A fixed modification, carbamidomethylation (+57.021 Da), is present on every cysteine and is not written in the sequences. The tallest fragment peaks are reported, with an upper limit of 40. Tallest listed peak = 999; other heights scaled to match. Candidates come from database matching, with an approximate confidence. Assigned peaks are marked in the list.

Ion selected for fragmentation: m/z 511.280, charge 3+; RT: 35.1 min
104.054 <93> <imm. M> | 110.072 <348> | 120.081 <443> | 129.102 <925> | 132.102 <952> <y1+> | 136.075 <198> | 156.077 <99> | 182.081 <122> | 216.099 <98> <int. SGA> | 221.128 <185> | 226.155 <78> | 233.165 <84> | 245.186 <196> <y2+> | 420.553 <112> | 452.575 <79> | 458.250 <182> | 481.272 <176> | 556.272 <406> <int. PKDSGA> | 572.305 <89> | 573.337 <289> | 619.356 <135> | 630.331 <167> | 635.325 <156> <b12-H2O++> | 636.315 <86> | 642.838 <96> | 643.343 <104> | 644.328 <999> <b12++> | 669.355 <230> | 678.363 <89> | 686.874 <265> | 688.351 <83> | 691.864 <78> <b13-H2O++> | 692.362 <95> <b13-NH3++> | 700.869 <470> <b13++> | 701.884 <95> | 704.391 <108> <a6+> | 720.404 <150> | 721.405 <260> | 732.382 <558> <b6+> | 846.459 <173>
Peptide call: NKRTTMPKDSGALL (toss-up)
Neutral mass: 1530.818 Da

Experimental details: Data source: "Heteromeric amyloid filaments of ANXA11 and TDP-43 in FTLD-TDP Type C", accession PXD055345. Sampled organism(s): Homo sapiens. Digest: chymotrypsin. Setup: Q Exactive Plus, HCD.